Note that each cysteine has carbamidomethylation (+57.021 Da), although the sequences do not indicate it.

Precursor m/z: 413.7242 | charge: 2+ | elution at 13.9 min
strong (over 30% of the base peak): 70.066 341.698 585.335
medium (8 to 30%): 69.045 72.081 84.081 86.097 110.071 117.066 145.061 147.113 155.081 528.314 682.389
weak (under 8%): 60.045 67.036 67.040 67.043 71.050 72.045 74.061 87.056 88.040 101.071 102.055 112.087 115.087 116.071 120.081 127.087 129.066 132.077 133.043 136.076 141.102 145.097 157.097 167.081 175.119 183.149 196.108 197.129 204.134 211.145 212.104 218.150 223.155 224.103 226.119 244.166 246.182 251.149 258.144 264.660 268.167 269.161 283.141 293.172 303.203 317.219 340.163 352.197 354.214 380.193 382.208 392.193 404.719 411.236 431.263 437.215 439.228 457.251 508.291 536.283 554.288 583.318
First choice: GSPGPQGVK
How sure: confident
Precursor mass error: -0.7 ppm
Share of listed intensity explained: 76%
Bond coverage: 7 of 8
From protein: Collagen type III alpha 1 chain (COL3A1, A0A8C0MYN9)
Species: Canis lupus
Stretches of unproven order: G1-S2
Fragment matches: 60.045 -> S immonium; 70.066 -> P immonium; 72.081 -> V immonium; 84.081 -> K-NH3 immonium; 101.071 -> Q immonium; 117.066 -> a2; 127.087 -> int. PG-CO; 145.061 -> b2; 147.113 -> y1; 155.081 -> int. PG; 157.097 -> int. GV; 224.103 -> b3-H2O; 226.119 -> int. PQ; 246.182 -> y2; 264.660 -> y5++; 283.141 -> int. GPQ; 293.172 -> y6++; 303.203 -> y3; 340.163 -> int. GPQG; 341.698 -> y7++; 380.193 -> int. PGPQ; 382.208 -> int. PQGV; 404.719 -> p-H2O++; 431.263 -> y4; 437.215 -> int. PGPQG; 528.314 -> y5; 536.283 -> int. PGPQGV; 585.335 -> y6; 682.389 -> y7

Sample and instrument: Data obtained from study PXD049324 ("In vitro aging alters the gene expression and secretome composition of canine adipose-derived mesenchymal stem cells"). The specimen is from Canis lupus familiaris. Conditions of this sample: strain: adipose-derived mesenchymal stem cells; material: secretome (conditioned culture medium); health: healthy donor; medium: serum-free DMEM low glucose, 48 h; extract: TCA/deoxycholate protein precipitation, trypsin digest. Proteins were digested with trypsin. Spectra were acquired on Q Exactive Plus.